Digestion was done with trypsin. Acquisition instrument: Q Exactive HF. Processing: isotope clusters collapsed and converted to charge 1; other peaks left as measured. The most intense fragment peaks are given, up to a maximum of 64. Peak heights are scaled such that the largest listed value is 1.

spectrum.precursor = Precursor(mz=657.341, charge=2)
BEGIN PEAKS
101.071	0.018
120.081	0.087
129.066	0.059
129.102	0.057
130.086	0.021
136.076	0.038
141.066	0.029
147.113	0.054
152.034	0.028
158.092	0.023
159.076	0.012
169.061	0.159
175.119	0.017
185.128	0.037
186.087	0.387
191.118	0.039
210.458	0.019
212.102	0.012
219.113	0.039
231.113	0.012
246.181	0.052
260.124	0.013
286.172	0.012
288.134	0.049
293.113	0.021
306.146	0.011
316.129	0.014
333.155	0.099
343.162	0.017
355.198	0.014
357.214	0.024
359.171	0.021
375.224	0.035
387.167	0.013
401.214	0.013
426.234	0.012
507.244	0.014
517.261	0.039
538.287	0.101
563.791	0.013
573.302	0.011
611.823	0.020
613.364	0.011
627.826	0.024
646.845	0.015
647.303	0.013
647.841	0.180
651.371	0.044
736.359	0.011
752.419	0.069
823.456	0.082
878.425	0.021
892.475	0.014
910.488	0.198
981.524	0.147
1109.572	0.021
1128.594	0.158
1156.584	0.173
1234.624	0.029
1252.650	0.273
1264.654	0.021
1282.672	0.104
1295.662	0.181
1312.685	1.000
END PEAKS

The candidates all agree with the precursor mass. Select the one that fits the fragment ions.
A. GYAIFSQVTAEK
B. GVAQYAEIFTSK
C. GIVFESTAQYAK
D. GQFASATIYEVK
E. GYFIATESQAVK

D, GQFASATIYEVK. Matched b and y ions per candidate: 1 for A, 1 for B, 1 for C, 12 for D and 2 for E.

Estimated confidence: 99%
Annotation: y1 +K 147.11 | y2 +V 246.18 | y3 +E 375.22 | y4 +Y 538.29 | y5 +I 651.37 | y6 +T 752.42 | y7 +A 823.46 | y8 +S 910.49 | y9 +A 981.52 | y10 +F 1128.59 | b2 +GQ 186.09 | b3 +F 333.16 | y1-H2O 129.10 | y1-NH3 130.09 | y3-H2O 357.21 | y8-H2O 892.48 | b2-NH3 169.06 | b3-NH3 316.13 | b4-NH3 387.17 | a2 158.09 | internal SAT 260.12 | internal FAS-H2O 288.13 | internal FAS 306.15 | internal TIYE 507.24 | immonium Q 101.07 | immonium F 120.08 | immonium Y 136.08